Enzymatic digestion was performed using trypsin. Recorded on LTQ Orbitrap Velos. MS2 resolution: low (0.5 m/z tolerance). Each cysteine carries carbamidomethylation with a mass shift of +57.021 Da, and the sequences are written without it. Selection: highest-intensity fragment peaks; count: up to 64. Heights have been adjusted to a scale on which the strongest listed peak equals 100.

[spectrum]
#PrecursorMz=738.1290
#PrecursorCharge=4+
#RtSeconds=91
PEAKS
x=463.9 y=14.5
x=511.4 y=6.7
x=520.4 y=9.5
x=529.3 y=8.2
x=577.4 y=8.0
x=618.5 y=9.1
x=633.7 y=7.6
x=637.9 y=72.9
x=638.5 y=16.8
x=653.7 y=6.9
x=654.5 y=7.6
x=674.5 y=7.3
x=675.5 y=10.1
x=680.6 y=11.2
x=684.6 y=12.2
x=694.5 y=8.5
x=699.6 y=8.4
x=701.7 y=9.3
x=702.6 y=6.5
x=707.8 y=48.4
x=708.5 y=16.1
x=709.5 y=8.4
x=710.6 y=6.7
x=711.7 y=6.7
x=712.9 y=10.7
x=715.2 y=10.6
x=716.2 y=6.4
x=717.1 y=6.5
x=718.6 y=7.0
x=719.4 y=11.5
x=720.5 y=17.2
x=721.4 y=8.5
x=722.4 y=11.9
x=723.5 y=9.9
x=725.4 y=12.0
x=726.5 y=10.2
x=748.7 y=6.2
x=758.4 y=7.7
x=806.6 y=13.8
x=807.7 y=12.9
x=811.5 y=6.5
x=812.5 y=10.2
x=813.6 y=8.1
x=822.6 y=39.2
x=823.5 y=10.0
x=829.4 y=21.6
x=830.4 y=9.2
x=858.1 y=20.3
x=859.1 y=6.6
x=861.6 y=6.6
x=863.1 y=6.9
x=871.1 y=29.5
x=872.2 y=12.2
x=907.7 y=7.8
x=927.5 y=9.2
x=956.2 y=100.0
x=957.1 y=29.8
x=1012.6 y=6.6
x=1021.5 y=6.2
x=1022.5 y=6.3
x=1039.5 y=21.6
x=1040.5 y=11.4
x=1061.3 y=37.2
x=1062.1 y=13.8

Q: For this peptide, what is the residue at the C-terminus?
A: The residue is arginine (R).

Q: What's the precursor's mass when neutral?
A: That works out to 2948.487 Da: (m/z − 1.00728) × 4.

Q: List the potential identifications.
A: VTQTVNDAPLPVAFETLNLSADLHNNR
Est. probability: 99%

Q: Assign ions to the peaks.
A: 463.9 y8++ or b9++, 520.4 y9++ or b10++, 529.3 b5+, 577.4 y10++, 637.9 y17+++, 684.6 y12++, 707.8 y19+++, 718.6 b14-H2O++, 758.4 b7+, 811.5 b8-H2O+, 812.5 b8-NH3+, 822.6 y14++, 829.4 b8+, 830.4 b8+ isotope, 858.1 y15++, 907.7 y16++, 956.2 y17++ or b18++, 1039.5 y9+ or b10+, 1061.3 y19++

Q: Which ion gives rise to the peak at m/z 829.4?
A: The peak at m/z 829.4 is assigned to b8+, which represents the first 8 residues (VTQTVNDA), charge 1+.

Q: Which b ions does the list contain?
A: b5, b7 and b8.

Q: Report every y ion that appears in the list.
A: y10, y12, y14, y15, y16, y17 and y19.

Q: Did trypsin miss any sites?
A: None present.